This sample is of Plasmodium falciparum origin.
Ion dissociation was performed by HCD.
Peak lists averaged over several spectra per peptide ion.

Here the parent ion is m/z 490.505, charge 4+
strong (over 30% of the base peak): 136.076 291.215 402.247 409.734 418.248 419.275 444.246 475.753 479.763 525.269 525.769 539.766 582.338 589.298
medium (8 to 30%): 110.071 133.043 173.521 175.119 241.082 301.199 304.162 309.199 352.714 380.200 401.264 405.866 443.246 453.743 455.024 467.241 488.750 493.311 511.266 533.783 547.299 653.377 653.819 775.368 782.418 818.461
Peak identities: 133.043 is C(cam) immonium; 136.076 is Y immonium; 291.215 is y1; 309.199 is b3 2+; 352.714 is b4 2+; 401.264 is y2-H2O; 402.247 is y2-NH3; 409.734 is b5 2+; 419.275 is y2; 525.269 is b7 2+; 525.769 is b7 2+ isotope; 582.338 is y3; 589.298 is b8 2+; 653.377 is y4; 653.819 is b9 2+; 782.418 is y5; 818.461 is b5
Candidate sequences:
1. [iTRAQ4plex]-K[iTRAQ4plex]EASNC[Carbamidomethyl]AQEAYQK[iTRAQ4plex] (99%)
Calculated mass: 1957.9893 Da
Backbone bonds with an ion: 9 of 12